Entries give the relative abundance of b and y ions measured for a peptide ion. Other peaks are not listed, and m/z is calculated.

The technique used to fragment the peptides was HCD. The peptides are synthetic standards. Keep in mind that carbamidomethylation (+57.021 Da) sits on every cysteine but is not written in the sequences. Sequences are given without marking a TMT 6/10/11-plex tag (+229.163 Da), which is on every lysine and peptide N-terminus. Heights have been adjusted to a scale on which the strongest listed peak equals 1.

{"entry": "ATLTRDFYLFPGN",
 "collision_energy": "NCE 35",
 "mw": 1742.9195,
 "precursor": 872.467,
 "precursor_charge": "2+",
 "mass": [133.061,190.082,287.135,301.207,402.255,434.203,444.261,515.339,517.795,599.327,616.387,655.869,729.403,772.488,777.930,806.440,887.515,1034.583,1197.646,1229.595,1310.731,1342.679,1443.727,1457.799],
 "I": [0.080,0.150,1.000,0.130,0.070,0.170,0.250,0.070,0.100,0.430,0.050,0.740,0.700,0.030,0.090,0.140,0.090,0.040,0.160,0.030,0.260,0.020,0.050,0.280],
 "annotation": ["y1","y2","y3","b1","b2","y4","b6²⁺","b3","b7²⁺","b8²⁺","b4","b9²⁺","b10²⁺","b5","b11²⁺","b12²⁺","b6","b7","b8","y10","b9","y11","y12","b10"]}

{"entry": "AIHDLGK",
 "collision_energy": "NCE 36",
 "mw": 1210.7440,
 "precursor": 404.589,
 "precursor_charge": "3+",
 "mass": [276.179,301.207,333.692,376.276,414.291,433.297,546.381,551.350,661.408,666.377],
 "I": [0.340,0.540,0.400,0.150,1.000,0.600,0.250,0.050,0.170,0.080],
 "annotation": ["b3²⁺","b1","b4²⁺","y1","b2","y2","y3","b3","y4","b4"]}

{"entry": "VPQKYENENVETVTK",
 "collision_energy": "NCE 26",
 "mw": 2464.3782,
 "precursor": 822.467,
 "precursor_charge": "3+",
 "mass": [329.239,376.276,456.308,477.323,537.839,554.350,576.392,602.361,659.382,677.440,723.903,780.925,806.482,830.459,894.980,905.551,945.504,956.525,995.038,1019.593,1045.562,1069.081,1074.671,1148.636,1262.679,1391.722],
 "I": [0.960,0.130,0.060,0.340,0.060,0.010,0.130,0.200,0.080,0.270,0.240,0.290,0.360,0.410,0.310,0.090,0.150,0.030,0.150,0.090,0.050,1.000,0.010,0.030,0.050,0.010],
 "annotation": ["b1","y1","b4²⁺","y2","b5²⁺","b3","y3","b6²⁺","b7²⁺","y4","b8²⁺","b9²⁺","y5","b10²⁺","b11²⁺","y6","b12²⁺","y12²⁺","b13²⁺","y7","b14²⁺","y14²⁺","b5","y8","y9","y10"]}

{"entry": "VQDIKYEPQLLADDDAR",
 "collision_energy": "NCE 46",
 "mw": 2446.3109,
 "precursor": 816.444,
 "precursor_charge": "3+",
 "mass": [175.119,246.156,329.239,361.183,457.297,476.210,521.837,572.324,591.237,603.368,662.274,667.890,685.408,716.416,775.358,780.445,1113.553],
 "I": [0.350,1.000,0.180,0.160,0.080,0.090,0.080,0.370,0.010,0.030,0.020,0.050,0.060,0.010,0.020,0.010,0.030],
 "annotation": ["y1","y2","b1","y3","b2","y4","b5²⁺","b3","y5","b6²⁺","y6","b7²⁺","b4","b8²⁺","y7","b9²⁺","y10"]}

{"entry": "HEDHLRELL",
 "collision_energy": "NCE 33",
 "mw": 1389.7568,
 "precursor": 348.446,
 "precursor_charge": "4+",
 "mass": [132.102,184.118,248.639,250.124,306.153,339.852,367.229,374.682,382.867,420.561,431.224,496.272,509.275,530.330,573.796,611.299,643.414,748.358],
 "I": [0.320,0.230,0.110,0.070,0.470,1.000,0.510,0.360,0.550,0.030,0.060,0.250,0.190,0.110,0.160,0.590,0.090,0.060],
 "annotation": ["y1","b1²⁺","b2²⁺","b4³⁺","b3²⁺","b6³⁺","b1","b4²⁺","b7³⁺","b8³⁺","b5²⁺","b2","b6²⁺","y4","b7²⁺","b3","y5","b4"]}

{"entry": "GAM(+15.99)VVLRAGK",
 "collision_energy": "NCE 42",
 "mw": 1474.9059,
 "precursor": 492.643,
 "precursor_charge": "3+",
 "mass": [287.192,330.721,358.229,376.276,387.263,433.297,436.798,486.332,504.334,505.264,604.333,703.401],
 "I": [0.160,0.040,0.480,0.160,0.120,0.640,0.080,1.000,1.000,0.240,0.240,0.040],
 "annotation": ["b1","y4²⁺","b2","y1","y5²⁺","y2","y6²⁺","y7²⁺","y3","b3","b4","b5"]}

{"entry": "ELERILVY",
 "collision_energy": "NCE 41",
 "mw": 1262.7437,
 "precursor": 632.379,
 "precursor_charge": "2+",
 "mass": [182.081,281.150,359.213,379.224,435.766,472.297,492.308,541.842,601.339,663.419,757.441,792.461,870.525,905.545,983.609],
 "I": [0.190,0.167,0.619,1.000,0.333,0.738,0.357,0.095,0.762,0.310,0.071,0.071,0.048,0.405,0.048],
 "annotation": ["y1","y2","b1","b4²⁺","b5²⁺","b2","b6²⁺","b7²⁺","b3","y5","b4","y6","b5","y7","b6"]}

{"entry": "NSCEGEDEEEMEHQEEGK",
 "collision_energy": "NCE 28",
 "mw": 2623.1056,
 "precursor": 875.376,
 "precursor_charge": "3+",
 "mass": [344.213,376.276,433.297,478.754,543.275,562.340,608.795,673.316,691.382,720.318,737.838,802.359,819.441,903.343,906.382,952.904,956.500,967.372,1021.409,1031.894,1085.542,1096.415,1097.441,1150.452,1279.495,1408.537,1539.578,1668.620],
 "I": [0.140,0.080,0.460,0.880,0.170,0.510,0.270,0.150,1.000,0.140,0.200,0.300,0.880,0.600,0.230,0.160,0.330,0.510,0.350,0.350,0.120,0.170,0.110,0.160,0.210,0.190,0.170,0.250],
 "annotation": ["b1","y1","y2","y6²⁺","y7²⁺","y3","y8²⁺","y9²⁺","y4","b4","y10²⁺","y11²⁺","y5","b13²⁺","b6","y14²⁺","y6","b14²⁺","b7","b15²⁺","y7","b16²⁺","y16²⁺","b8","b9","b10","b11","b12"]}

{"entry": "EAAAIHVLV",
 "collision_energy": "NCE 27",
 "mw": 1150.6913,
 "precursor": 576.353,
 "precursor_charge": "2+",
 "mass": [231.170,411.737,461.271,467.298,517.813,572.324,685.408,822.467],
 "I": [0.010,1.000,0.960,0.030,0.400,0.030,0.120,0.020],
 "annotation": ["y2","b6²⁺","b7²⁺","y4","b8²⁺","b4","b5","b6"]}